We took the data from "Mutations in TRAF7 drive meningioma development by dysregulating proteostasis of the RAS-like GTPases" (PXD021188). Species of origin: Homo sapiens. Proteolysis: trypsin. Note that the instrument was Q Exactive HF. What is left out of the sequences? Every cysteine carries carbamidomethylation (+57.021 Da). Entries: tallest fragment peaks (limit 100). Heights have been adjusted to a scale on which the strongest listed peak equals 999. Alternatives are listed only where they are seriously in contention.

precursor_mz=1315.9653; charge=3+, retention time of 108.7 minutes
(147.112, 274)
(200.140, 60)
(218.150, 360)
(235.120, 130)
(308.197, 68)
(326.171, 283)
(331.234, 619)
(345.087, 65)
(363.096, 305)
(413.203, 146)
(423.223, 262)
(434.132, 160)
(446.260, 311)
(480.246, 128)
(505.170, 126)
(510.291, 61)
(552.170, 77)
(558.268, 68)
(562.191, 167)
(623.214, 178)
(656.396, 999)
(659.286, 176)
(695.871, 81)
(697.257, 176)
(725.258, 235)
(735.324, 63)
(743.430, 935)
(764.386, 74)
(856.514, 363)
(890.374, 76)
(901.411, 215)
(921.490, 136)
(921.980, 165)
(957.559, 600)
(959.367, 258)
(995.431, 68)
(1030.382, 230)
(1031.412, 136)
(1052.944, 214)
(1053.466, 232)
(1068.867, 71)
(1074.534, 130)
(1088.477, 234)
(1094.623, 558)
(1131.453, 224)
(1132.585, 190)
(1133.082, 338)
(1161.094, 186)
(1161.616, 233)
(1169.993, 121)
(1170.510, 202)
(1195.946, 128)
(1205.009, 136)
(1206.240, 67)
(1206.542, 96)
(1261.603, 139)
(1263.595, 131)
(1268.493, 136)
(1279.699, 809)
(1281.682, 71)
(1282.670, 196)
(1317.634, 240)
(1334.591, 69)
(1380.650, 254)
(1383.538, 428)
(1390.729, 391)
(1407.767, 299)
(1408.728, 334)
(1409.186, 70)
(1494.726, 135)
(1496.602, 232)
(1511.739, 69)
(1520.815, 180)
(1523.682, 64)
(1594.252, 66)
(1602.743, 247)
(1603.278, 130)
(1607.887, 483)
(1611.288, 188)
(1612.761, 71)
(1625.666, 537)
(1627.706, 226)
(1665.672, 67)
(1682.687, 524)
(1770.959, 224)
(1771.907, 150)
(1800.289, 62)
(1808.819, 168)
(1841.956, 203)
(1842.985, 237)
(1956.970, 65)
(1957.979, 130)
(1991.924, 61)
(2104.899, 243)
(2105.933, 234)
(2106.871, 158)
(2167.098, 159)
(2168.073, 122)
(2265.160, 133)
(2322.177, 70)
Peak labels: 147.112 -> y1 +K; 218.150 -> y2 +A; 331.234 -> y3 +L; 446.260 -> y4 +D; 656.396 -> y6 +PL; 743.430 -> y7 +S; 856.514 -> y8 +I; 957.559 -> y9 +T; 1094.623 -> y10 +H; 1279.699 -> y12 +GQ; 1407.767 -> y13 +Q; 1520.815 -> y14 +I; 1607.887 -> y15 +S; 1770.959 -> y16 +Y; 1841.956 -> y17 +A; 921.490 -> y17^2; 1956.970 -> y18 +D; 1132.585 -> y21^2 +PPL; 1161.094 -> y22^2 +G; 1611.288 -> y30^2; 363.096 -> b3 +CSD; 434.132 -> b4 +A; 505.170 -> b5 +A; 562.191 -> b6 +G; 725.258 -> b7 +Y; 959.367 -> b9 +PH; 1131.453 -> b11 +AT; 1268.493 -> b12 +H; 1383.538 -> b13 +D; 1496.602 -> b14 +L; 1625.666 -> b15 +E; 1682.687 -> b16 +G; 890.374 -> b17^2 +P; 995.431 -> b19^2 +PL; 2104.899 -> b20 +D; 1052.944 -> b20^2; 1088.477 -> b21^2 +A; 1169.993 -> b22^2 +Y; 200.140 -> y2-H2O; 1390.729 -> y13-NH3; 695.871 -> y13-NH3^2; 345.087 -> b3-H2O; 697.257 -> a7; 235.120 -> PH internal; 308.197 -> PPL internal; 326.171 -> PLD internal; 413.203 -> SPLD internal; 423.223 -> PPLD internal; 510.291 -> PLDLA internal; 659.286 -> PHATHD internal; 1133.082 -> y21^2 iso1; 1957.979 -> y18 iso1
Match: CSDAAGYPHATHDLEGPPLDAYSIQGQHTISPLDLAK - very strong, 99%
Error: +2.6 ppm | Matched intensity: 68% | Backbone bonds with an ion: 29 of 36 | Source protein: Poly(rC)-binding protein 1 (PCBP1, Q15365) | Protein positions: 201-237 | Taxon: Homo sapiens | Measured neutral mass: 3944.874 Da | Order taken from the database: C1-D3, P8-H9, A10-T11, P18-L19, G26-Q27, P32-L33